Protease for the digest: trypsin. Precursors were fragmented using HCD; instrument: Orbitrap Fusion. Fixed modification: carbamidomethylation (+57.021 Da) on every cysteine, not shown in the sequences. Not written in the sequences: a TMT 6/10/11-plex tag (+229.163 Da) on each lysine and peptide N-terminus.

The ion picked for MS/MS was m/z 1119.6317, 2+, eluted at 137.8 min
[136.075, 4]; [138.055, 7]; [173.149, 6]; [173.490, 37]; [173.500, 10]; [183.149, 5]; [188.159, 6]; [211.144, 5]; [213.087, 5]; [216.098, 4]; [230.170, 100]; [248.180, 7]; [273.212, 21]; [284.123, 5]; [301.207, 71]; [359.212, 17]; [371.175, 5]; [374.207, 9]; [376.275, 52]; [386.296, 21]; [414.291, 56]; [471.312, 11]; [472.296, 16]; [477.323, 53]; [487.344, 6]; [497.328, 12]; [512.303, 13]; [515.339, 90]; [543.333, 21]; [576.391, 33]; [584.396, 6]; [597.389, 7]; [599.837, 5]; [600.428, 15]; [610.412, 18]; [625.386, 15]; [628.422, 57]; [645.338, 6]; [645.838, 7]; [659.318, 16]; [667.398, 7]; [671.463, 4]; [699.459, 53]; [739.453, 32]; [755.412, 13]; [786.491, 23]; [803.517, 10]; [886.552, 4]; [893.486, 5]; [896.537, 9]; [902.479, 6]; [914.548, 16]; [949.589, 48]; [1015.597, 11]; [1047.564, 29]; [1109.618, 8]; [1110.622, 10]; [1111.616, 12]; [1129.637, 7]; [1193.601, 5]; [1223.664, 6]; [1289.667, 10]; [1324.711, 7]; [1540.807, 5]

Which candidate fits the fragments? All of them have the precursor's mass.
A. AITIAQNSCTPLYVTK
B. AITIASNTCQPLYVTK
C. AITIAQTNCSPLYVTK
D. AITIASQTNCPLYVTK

Chosen: D (AITIASQTNCPLYVTK). b and y ions matched: 11 for A, 12 for B, 11 for C and 18 for D.

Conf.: 99%
Fragment matches: intact tag at 230.17; b3 at 515.34; b1 at 301.21; b4 at 628.42; b2 at 414.29; y2 at 477.32; b5 at 699.46; y1 at 376.28; y6 at 949.59; y3 at 576.39; y4 at 739.45; b6 at 786.49; a2 at 386.30; a1 at 273.21; b4-H2O at 610.41; b7 at 914.55; a4 at 600.43; b3-H2O at 497.33; b8 at 1015.60; precursor-H2O++ at 1110.62; b10 at 1289.67; internal-PLY at 374.21; b7-H2O at 896.54; y7 at 1109.62; b9 at 1129.64; y9 at 1324.71; a3 at 487.34; y8 at 1223.66; internal-CPL at 371.18; internal-PL at 211.14; internal-PL-CO at 183.15; internal-SQ at 216.10; a7 at 886.55; a5 at 671.46; Imm-Y at 136.08
Likely interfering peptide: ELAPDFYQPGPEYQK [z=2] - b2 at 472.30; b3 at 543.33; y3 at 667.40; b5 at 755.41; y5 at 893.49; b6 at 902.48; y7 at 1047.56; b8 at 1193.60